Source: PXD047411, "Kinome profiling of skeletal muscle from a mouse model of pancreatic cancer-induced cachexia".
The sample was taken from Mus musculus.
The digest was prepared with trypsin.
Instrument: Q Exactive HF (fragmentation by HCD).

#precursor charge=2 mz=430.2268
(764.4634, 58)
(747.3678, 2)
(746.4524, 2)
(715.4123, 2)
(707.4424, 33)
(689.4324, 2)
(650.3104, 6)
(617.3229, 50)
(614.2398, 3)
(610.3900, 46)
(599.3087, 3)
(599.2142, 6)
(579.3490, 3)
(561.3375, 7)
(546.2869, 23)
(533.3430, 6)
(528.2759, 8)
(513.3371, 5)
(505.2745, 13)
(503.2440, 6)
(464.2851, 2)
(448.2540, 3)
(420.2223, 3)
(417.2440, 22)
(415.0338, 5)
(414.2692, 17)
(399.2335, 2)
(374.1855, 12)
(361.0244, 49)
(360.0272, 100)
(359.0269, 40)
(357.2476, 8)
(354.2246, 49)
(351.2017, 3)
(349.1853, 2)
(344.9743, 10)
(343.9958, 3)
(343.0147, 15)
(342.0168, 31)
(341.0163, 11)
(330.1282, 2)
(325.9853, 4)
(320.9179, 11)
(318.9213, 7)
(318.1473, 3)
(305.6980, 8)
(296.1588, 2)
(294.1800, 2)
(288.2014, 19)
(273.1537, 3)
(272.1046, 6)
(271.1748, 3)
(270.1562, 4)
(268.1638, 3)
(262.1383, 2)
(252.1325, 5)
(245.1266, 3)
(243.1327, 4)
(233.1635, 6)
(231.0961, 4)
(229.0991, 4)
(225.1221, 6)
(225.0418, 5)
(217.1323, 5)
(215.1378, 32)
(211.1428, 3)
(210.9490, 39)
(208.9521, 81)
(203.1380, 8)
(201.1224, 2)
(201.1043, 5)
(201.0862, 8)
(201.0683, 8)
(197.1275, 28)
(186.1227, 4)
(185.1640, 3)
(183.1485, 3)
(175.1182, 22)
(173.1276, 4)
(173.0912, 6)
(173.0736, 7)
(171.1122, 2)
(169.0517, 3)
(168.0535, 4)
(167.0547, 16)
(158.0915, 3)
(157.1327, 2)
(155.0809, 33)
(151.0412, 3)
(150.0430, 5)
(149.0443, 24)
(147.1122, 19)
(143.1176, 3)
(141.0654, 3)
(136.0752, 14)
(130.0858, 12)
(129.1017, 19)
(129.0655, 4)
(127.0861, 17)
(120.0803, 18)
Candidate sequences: {"ELAEELR": "98%"}
Modified residues: none | Elemental formula: C36H62N10O14 | Theoretical neutral mass: 858.4447 Da | Precursor error: -6.6 ppm | Intensity explained: 16% | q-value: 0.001 | Order not shown by the fragments: E1-L2
Interpreted peaks:
175.1182 y1
288.2014 y2
417.2440 y3
546.2869 y4
617.3229 y5
243.1327 b2
158.0915 y1-NH3
271.1748 y2-NH3
399.2335 y3-H2O
528.2759 y4-H2O
599.3087 y5-H2O
225.1221 b2-H2O
296.1588 b3-H2O
215.1378 a2